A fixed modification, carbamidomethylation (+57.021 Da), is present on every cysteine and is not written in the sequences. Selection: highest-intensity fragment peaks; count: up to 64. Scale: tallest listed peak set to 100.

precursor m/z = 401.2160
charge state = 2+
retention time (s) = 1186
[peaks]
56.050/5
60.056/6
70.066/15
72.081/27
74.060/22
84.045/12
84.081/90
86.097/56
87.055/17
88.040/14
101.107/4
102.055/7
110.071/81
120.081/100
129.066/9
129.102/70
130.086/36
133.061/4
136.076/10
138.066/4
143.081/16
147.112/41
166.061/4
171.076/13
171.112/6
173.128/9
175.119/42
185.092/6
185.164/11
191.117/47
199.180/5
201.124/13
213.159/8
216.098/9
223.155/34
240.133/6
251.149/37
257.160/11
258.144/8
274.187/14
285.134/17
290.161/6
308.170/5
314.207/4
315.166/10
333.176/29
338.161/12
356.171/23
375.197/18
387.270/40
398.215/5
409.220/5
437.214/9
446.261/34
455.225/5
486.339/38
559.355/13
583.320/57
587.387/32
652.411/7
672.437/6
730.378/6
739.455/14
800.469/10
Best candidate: AFHLGEK
ID confidence: 99%
Could also be: n/a
PTMs: none
Precursor mass error: -0.8 ppm
Explained intensity: 62%
Cleavages seen: 4 of 6
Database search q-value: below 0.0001
Protein: T-complex protein 1 subunit eta (A0A3Q0KPW4)
Order not shown by the fragments: A1-F2, G5-E6
Interpreted peaks:
- y1, 147.11
- y3, 333.18
- y4, 446.26
- y5, 583.32
- b3, 356.17
- y1-H2O, 129.10
- y1-NH3, 130.09
- y2-H2O, 258.14
- y3-H2O, 315.17
- b3-H2O, 338.16
- a2, 191.12
- int. LG, 171.11
- int. HL-CO, 223.16
- int. HL, 251.15
- int. FH, 285.13
- int. HLG, 308.17
- int. FHL, 398.22
- int. HLGE, 437.21
- E-H2O immonium, 84.05
- K-NH3 immonium, 84.08
- L/I immonium, 86.10
- K immonium, 101.11
- E immonium, 102.06
- H immonium, 110.07
- F immonium, 120.08

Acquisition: Taxonomy: Schistosoma mansoni. Conditions of this sample: material: male head; time: adult, 45 days after mouse infection; sex: male. Proteins were proteolysed with trypsin.